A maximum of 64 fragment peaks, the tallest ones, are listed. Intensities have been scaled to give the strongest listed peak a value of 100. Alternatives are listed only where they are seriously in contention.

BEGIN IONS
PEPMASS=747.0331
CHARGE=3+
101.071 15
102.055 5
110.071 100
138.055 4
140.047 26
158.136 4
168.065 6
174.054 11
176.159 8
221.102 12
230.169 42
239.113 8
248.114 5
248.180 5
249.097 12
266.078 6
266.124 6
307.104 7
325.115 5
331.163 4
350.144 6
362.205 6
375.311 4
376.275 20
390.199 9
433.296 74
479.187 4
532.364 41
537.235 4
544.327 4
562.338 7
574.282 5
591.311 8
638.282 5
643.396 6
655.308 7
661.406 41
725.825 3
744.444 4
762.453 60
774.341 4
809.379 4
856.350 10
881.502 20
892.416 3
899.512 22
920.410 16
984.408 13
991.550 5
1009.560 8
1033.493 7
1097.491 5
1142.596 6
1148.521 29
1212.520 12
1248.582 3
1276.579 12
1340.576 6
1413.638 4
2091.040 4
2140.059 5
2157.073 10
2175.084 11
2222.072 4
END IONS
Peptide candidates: {"[TMT6plex]-C[Carbamidomethyl]M[Oxidation]TW[Dioxidation]QIDQHTEVGK[TMT6plex]": "90%"}
Formula: C89[13C]8H153N23[15N]2O31S2
Matched intensity: 76%
Cleavages seen: 13 of 13
Protein's organism: Nematostella vectensis
Order taken from the database: none
Fragment assignments: {"110.071": "imm H", "433.296": "y2", "762.453": "y5", "230.169": "cleaved tag", "532.364": "y3", "661.406": "y4", "1148.521": "b7-CH4SO", "899.512": "y6", "881.502": "y6-H2O", "376.275": "y1", "920.410": "b5-CH4SO", "101.071": "imm Q", "984.408": "b5", "1276.579": "b8-CH4SO", "1212.520": "b7", "221.102": "int HT-H2O", "856.350": "b4", "390.199": "b1", "239.113": "int HT", "1009.560": "y7-H2O", "1033.493": "b6-CH4SO", "362.205": "a1", "1340.576": "b8", "266.124": "int QH", "1142.596": "y8", "643.396": "y4-H2O", "638.282": "b3", "574.282": "b3-CH4SO", "1097.491": "b6", "102.055": "imm E", "744.444": "y5-H2O", "1413.638": "b9-CH4SO", "537.235": "b2"}

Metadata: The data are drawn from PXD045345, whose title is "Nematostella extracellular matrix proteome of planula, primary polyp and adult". The sample was obtained from Nematostella vectensis. Experimental condition: material: decellularized mesoglea (extracellular matrix). Cleavage enzyme: trypsin. Recorded on Q Exactive.